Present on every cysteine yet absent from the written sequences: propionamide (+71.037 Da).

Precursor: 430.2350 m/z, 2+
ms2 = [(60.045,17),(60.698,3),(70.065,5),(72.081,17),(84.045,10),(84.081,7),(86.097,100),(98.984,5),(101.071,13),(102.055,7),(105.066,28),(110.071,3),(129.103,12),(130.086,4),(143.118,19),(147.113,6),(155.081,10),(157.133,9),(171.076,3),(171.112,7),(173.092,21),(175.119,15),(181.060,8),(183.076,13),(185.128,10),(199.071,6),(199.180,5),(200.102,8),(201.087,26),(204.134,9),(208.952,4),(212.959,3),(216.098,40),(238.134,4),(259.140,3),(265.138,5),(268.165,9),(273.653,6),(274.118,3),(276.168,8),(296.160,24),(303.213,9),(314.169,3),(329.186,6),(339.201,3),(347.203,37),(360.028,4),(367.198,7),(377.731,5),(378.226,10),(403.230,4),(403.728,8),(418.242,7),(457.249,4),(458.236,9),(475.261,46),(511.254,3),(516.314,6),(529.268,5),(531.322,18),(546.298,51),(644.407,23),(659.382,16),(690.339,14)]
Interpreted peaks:
* 175.119 = y1
* 276.168 = y2
* 347.203 = y3
* 475.261 = y4
* 238.134 = y4^2
* 546.298 = y5
* 273.653 = y5^2
* 659.382 = y6
* 201.087 = b2
* 314.169 = b3
* 259.140 = y2-17
* 457.249 = y4-18
* 458.236 = y4-17
* 529.268 = y5-17
* 265.138 = y5-17^2
* 183.076 = b2-18
* 296.160 = b3-18
* 367.198 = b4-18
* 102.055 = a1
* 173.092 = a2
* 157.133 = internal AL-28
* 185.128 = internal AL
* 200.102 = internal AQ
* 84.045 = imm E-18
* 86.097 = imm L/I
* 101.071 = imm Q
Sequence: EALAQATR
Match probability: 0.99
Formula: C35H62N12O13; Calculated monoisotopic mass: 858.4559 Da; Backbone bonds with an ion: 6 of 7; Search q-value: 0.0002; From protein: Cadherin related family member 2 (CDHR2, A0ABI0NJ88); Organism: Bos taurus; Order not fixed by the main ion series: E1-A2

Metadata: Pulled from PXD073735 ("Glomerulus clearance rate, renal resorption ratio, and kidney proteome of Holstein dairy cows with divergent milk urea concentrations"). The biological source of the sample is Bos taurus. Sample details: strain: German Holstein; material: kidney cortex and medulla; medium: total mixed ration, 15% crude protein. The digesting enzyme was trypsin. Instrument | Q Exactive HF.